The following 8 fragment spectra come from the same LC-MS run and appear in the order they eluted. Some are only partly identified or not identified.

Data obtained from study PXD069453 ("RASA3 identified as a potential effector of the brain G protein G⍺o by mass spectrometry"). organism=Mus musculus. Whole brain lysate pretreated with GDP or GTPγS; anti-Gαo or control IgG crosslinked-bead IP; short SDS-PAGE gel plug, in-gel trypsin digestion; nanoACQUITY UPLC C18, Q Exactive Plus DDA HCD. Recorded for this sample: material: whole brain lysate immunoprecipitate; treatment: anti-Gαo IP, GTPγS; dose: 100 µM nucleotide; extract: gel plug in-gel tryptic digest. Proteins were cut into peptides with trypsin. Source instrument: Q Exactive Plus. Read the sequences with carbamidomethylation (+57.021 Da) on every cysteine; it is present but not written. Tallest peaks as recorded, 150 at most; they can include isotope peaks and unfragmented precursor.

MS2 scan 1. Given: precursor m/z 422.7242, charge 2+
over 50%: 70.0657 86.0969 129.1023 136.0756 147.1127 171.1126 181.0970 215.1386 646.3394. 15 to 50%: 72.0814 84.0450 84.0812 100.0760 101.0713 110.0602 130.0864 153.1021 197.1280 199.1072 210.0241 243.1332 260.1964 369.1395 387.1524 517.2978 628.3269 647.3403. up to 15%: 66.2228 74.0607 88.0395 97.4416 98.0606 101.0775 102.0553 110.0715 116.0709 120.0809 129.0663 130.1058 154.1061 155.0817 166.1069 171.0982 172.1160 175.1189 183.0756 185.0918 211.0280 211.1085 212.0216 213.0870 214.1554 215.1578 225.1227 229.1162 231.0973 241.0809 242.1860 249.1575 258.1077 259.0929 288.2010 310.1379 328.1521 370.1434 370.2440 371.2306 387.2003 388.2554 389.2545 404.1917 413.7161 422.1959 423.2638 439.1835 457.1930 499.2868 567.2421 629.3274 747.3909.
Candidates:
  [Delta:H(2)C(2)]-ATEEQLK | 0.85
  another sequence or form | 0.15
Error: +0.1 ppm
Explained intensity: 67%
Cleavages seen: 6 of 6
Order not fixed by the main ion series: none
Explained peaks: 171.1126 (a2), 181.0970 (b2-H2O), 646.3394 (y5), 86.0969 (immonium L/I), 129.1023 (y1-H2O), 70.0657 (a1), 147.1127 (y1), 199.1072 (b2), 84.0812 (immonium K-NH3), 84.0450 (immonium E-H2O), 130.0864 (y1-NH3), 517.2978 (y4), 260.1964 (y2), 387.1524 (EEQ internal), 101.0713 (immonium Q), 369.1395 (EEQ-H2O internal), 628.3269 (y5-H2O), 647.3403 (y5 M+1), 102.0553 (immonium E), 388.2554 (y3), 310.1379 (b3-H2O), 371.2306 (y3-NH3), 457.1930 (b4), 567.2421 (b5-H2O), 499.2868 (y4-H2O), 370.2440 (y3-H2O), 258.1077 (EQ internal), 213.0870 (TE-H2O internal), 241.0809 (EE-H2O internal), 413.7161 (prec-H2O++), 98.0606 (b1), 172.1160 (a2 M+1), 259.0929 (EE internal), 629.3274 (y5-H2O M+1), 439.1835 (b4-H2O), 242.1860 (y2-H2O), 747.3909 (y6), 370.1434 (EEQ-H2O internal M+1), 328.1521 (b3), 74.0607 (immonium T), 130.1058 (y1-H2O M+1), 231.0973 (TE internal)

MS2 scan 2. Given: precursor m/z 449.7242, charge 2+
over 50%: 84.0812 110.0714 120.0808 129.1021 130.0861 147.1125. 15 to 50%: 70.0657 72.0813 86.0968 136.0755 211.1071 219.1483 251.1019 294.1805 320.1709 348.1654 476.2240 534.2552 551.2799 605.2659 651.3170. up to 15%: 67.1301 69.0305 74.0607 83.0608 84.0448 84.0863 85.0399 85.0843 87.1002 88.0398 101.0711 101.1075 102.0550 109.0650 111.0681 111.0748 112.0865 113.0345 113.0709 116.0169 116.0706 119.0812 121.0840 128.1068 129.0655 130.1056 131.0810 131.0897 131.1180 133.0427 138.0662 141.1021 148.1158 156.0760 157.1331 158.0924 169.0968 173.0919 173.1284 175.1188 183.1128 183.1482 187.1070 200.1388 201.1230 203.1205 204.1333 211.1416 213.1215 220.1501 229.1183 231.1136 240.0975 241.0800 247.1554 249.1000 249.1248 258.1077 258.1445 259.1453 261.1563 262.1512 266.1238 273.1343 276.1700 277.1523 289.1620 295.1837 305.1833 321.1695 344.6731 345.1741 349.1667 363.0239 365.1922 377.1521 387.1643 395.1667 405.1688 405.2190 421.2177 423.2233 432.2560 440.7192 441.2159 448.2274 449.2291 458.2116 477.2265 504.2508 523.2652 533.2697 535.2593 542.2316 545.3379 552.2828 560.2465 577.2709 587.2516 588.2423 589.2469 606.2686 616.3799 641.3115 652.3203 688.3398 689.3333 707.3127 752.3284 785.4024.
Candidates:
  LN[Ammonia-loss]HQEFK | 0.70
  another sequence or form | 0.30
Explained peaks: 110.0714 (immonium H), 129.1021 (y1-H2O), 120.0808 (immonium F), 84.0812 (immonium K-NH3), 147.1125 (y1), 130.0861 (y1-NH3), 86.0968 (immonium L/I), 294.1805 (y2), 348.1654 (b3), 476.2240 (b4), 605.2659 (b5), 320.1709 (a3), 211.1071 (b2), 534.2552 (y4-NH3), 551.2799 (y4), 102.0550 (immonium E), 606.2686 (b5 M+1), 258.1077 (QE internal), 477.2265 (b4 M+1), 84.0448 (immonium E-H2O), 533.2697 (y4-H2O), 577.2709 (a5), 266.1238 (HQ internal), 349.1667 (b3 M+1), 688.3398 (y5), 101.0711 (immonium Q), 101.1075 (immonium K), 111.0748 (immonium H M+1), 276.1700 (y2-H2O), 440.7192 (prec-H2O++), 395.1667 (HQE internal), 587.2516 (b5-H2O), 344.6731 (y5++), 588.2423 (b5-NH3), 448.2274 (a4), 423.2233 (y3), 130.1056 (y1-H2O M+1), 295.1837 (y2 M+1), 552.2828 (y4 M+1), 535.2593 (y4-NH3 M+1), 121.0840 (immonium F M+1), 458.2116 (b4-H2O), 240.0975 (QE-H2O internal), 148.1158 (y1 M+1), 183.1128 (a2), 345.1741 (y5++ M+1), 589.2469 (b5-NH3 M+1), 752.3284 (b6), 277.1523 (y2-NH3), 131.0897 (y1-NH3 M+1), 542.2316 (HQEF internal), 87.1002 (immonium L/I M+1), 85.0843 (immonium K-NH3 M+1)

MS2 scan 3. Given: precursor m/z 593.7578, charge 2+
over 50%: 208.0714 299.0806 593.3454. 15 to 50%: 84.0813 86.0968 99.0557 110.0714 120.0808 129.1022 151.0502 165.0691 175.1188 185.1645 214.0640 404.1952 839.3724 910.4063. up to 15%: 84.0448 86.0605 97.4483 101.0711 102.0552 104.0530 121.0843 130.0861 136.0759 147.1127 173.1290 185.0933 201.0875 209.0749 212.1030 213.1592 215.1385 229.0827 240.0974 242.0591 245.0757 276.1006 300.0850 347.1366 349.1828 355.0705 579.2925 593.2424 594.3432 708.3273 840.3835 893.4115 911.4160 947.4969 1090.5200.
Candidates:
  M[Oxidation]QAMEMVSSR isolated at M+1 | 0.99
Explained intensity: 20%
Cleavages seen: 6 of 9
Source protein: [F-actin]-monooxygenase MICAL3 (Mical3, Q8CJ19)
Order not fixed by the main ion series: M1-Q2, M6-V7
Explained peaks: 910.4063 (y8), 839.3724 (y7), 175.1188 (y1), 276.1006 (b2), 708.3273 (y6), 104.0530 (immonium M), 911.4160 (y8 M+1), 84.0448 (immonium E-H2O), 102.0552 (immonium E), 579.2925 (y5), 101.0711 (immonium Q), 349.1828 (y3), 212.1030 (b2-CH4SO), 347.1366 (b3)

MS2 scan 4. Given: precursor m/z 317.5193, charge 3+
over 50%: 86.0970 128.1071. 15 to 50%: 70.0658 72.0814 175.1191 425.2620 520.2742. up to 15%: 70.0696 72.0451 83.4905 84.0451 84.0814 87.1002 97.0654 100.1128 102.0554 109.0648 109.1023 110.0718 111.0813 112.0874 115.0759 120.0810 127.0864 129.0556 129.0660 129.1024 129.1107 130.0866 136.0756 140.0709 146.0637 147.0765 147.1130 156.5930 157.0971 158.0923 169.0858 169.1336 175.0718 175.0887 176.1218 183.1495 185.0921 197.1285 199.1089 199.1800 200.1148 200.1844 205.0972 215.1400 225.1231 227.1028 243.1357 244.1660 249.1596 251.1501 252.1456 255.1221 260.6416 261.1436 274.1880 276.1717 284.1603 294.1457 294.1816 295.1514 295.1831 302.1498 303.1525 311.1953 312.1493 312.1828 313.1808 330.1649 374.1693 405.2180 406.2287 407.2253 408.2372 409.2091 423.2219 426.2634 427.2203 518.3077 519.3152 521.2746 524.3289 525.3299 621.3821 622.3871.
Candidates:
  [Acetyl]-LSSPVLHR | 0.90
Error: +1.6 ppm
Explained intensity: 67%
Cleavages seen: 6 of 7
Source protein: Drebrin (Dbn1, Q9QXS6)
Order not fixed by the main ion series: L1-S2
Explained peaks: 86.0970 (immonium L/I), 128.1071 (a1), 70.0658 (immonium P), 425.2620 (y3), 175.1191 (y1), 72.0814 (immonium V), 312.1828 (y2), 169.1336 (PV-CO internal), 621.3821 (y5), 524.3289 (y4), 311.1953 (y5++), 147.0765 (SS-CO internal), 87.1002 (immonium L/I M+1), 426.2634 (y3 M+1), 197.1285 (PV internal), 622.3871 (y5 M+1), 225.1231 (b2-H2O), 110.0718 (immonium H), 175.0718 (SS internal), 284.1603 (SPV internal), 157.0971 (SP-CO internal), 215.1400 (a2), 251.1501 (LH internal), 525.3299 (y4 M+1), 409.2091 (b4-H2O), 295.1514 (y2-NH3), 185.0921 (SP internal), 408.2372 (y3-NH3), 112.0874 (immonium R-NH3), 330.1649 (b3), 427.2203 (b4), 158.0923 (y1-NH3), 243.1357 (b2), 156.5930 (y2++), 176.1218 (y1 M+1)

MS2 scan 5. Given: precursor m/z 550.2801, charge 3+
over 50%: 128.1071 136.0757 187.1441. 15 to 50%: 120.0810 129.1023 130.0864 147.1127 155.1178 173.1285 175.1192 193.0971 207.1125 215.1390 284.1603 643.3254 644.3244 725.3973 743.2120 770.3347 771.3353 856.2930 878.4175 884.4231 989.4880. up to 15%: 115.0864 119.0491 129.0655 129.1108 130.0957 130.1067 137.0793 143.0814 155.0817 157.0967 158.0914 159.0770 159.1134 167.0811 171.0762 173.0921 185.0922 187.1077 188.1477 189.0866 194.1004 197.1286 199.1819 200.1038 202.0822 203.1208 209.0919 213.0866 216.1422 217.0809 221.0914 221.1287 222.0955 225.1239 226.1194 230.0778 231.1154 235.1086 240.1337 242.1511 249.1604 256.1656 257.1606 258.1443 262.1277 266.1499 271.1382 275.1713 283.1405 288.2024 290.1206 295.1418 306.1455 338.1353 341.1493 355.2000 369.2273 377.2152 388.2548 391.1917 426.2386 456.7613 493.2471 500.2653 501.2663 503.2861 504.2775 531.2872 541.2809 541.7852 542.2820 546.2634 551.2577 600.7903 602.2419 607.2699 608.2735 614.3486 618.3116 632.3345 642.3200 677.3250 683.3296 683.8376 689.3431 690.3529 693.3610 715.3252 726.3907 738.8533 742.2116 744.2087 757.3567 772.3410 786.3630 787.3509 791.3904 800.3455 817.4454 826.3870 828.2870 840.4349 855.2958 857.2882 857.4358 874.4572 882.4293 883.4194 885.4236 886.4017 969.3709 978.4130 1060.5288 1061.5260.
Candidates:
  [Acetyl]-LQAAYAGDKADDIQK | 0.85
  another sequence or form | 0.15
Error: +4.9 ppm
Explained intensity: 34%
Cleavages seen: 12 of 14
Source protein: Spectrin beta chain, non-erythrocytic 1 (Sptbn1, Q62261)
Order not fixed by the main ion series: L1-Q2, G7-D8
Explained peaks: 128.1071 (a1), 136.0757 (immonium Y), 129.1023 (y1-H2O), 147.1127 (y1), 130.0864 (y1-NH3), 284.1603 (b2), 989.4880 (y9), 683.3296 (y13++), 1060.5288 (y10), 258.1443 (y2-NH3), 388.2548 (y3), 137.0793 (immonium Y M+1), 306.1455 (AAY internal), 275.1713 (y2), 689.3431 (y6), 266.1499 (b2-H2O), 642.3200 (b6-H2O), 1061.5260 (y10 M+1), 129.1108 (a1 M+1), 256.1656 (a2), 271.1382 (QAA internal), 503.2861 (y4), 618.3116 (y5), 355.2000 (b3), 738.8533 (y14-NH3++), 257.1606 (y2-H2O), 426.2386 (b4), 683.8376 (y13++ M+1), 817.4454 (y7), 690.3529 (y6 M+1)

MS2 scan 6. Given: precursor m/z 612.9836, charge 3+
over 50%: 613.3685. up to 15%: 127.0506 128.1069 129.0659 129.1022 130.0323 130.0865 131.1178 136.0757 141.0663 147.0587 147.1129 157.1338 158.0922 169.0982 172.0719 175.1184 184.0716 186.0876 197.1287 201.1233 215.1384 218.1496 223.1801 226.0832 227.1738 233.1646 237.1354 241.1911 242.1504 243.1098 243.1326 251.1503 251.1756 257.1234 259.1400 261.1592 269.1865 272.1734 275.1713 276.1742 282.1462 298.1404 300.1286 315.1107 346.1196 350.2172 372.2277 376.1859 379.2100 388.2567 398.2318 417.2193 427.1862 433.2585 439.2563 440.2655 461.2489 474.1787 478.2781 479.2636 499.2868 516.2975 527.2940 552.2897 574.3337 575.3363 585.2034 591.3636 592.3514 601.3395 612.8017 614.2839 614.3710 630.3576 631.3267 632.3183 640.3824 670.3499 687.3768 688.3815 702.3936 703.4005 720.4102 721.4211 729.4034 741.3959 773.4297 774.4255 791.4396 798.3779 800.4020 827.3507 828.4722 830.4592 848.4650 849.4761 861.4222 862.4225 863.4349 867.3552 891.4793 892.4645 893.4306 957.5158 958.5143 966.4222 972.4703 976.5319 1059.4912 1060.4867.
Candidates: no reliable match

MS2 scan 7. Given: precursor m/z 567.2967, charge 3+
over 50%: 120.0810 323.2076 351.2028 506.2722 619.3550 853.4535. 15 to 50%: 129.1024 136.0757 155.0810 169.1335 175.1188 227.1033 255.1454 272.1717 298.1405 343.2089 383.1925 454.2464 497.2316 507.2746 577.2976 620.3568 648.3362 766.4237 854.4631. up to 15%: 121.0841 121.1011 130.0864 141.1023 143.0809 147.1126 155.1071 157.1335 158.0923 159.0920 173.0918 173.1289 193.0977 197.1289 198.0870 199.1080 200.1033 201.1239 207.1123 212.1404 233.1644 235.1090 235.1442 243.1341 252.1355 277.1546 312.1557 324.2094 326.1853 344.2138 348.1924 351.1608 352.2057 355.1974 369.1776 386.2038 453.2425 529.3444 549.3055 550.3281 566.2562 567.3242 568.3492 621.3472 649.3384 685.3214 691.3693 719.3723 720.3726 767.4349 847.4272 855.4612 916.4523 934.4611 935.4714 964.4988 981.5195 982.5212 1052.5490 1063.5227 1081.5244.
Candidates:
  PGPVPEAAQSFLYAPR | 0.99
Error: -2.8 ppm
Explained intensity: 83%
Cleavages seen: 13 of 15
Source protein: Myosin-14 (Myh14, Q6URW6)
Order not fixed by the main ion series: P1-G2, P5-E6
Explained peaks: 506.2722 (y4), 120.0810 (immonium F), 619.3550 (y5), 351.2028 (b4), 323.2076 (a4), 853.4535 (y7), 136.0757 (immonium Y), 648.3362 (b7), 766.4237 (y6), 343.2089 (y3), 620.3568 (y5 M+1), 507.2746 (y4 M+1), 255.1454 (y2-NH3), 169.1335 (PV-CO internal), 577.2976 (b6), 175.1188 (y1), 272.1717 (y2), 497.2316 (PEAAQ internal), 854.4631 (y7 M+1), 227.1033 (PE internal), 155.0810 (b2), 298.1405 (PEA internal), 934.4611 (b10), 981.5195 (y8), 207.1123 (SF-CO internal), 719.3723 (b8), 352.2057 (b4 M+1), 916.4523 (b10-H2O), 199.1080 (PE-CO internal), 200.1033 (AQ internal), 369.1776 (PEAA internal), 252.1355 (b3), 1081.5244 (b11), 649.3384 (b7 M+1), 324.2094 (a4 M+1), 982.5212 (y8 M+1), 197.1289 (PV internal), 326.1853 (y3-NH3), 348.1924 (SFL internal), 847.4272 (b9), 855.4612 (y7 M+2), 121.0841 (immonium F M+1), 720.3726 (b8 M+1), 344.2138 (y3 M+1), 1063.5227 (b11-H2O), 143.0809 (AA internal), 935.4714 (b10 M+1), 1052.5490 (y9), 277.1546 (LY internal), 549.3055 (a6), 235.1090 (SF internal), 158.0923 (y1-NH3)

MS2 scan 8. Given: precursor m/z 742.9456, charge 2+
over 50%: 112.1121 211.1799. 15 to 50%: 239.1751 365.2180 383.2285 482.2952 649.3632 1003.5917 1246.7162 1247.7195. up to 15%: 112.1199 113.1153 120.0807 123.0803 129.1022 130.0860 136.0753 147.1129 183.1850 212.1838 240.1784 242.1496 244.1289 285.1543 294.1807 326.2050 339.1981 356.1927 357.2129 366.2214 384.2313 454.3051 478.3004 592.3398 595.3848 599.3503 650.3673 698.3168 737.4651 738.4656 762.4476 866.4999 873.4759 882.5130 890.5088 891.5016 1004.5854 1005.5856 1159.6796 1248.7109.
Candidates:
  [Delta:H(2)C(2)]-VISGVLQLGNIAFK | 0.85
  another sequence or form | 0.15
Error: +0.3 ppm
Explained intensity: 78%
Cleavages seen: 12 of 13
Source protein: Myosin-9 (Myh9, Q8VDD5)
Order not fixed by the main ion series: V1-I2
Explained peaks: 211.1799 (a2), 239.1751 (b2), 1246.7162 (y12), 383.2285 (b4), 365.2180 (y3), 1247.7195 (y12 M+1), 1003.5917 (y9), 482.2952 (b5), 649.3632 (y6), 762.4476 (y7), 212.1838 (a2 M+1), 454.3051 (a5), 294.1807 (y2), 326.2050 (b3), 384.2313 (b4 M+1), 120.0807 (immonium F), 890.5088 (y8), 873.4759 (y8-NH3), 650.3673 (y6 M+1), 1159.6796 (y11), 595.3848 (b6), 244.1289 (SGV internal), 242.1496 (LQ internal), 240.1784 (b2 M+1), 366.2214 (y3 M+1), 285.1543 (LGN internal), 592.3398 (y5), 130.0860 (y1-NH3), 147.1129 (y1), 129.1022 (y1-H2O), 356.1927 (GNIA internal), 478.3004 (y4), 357.2129 (ISGV internal)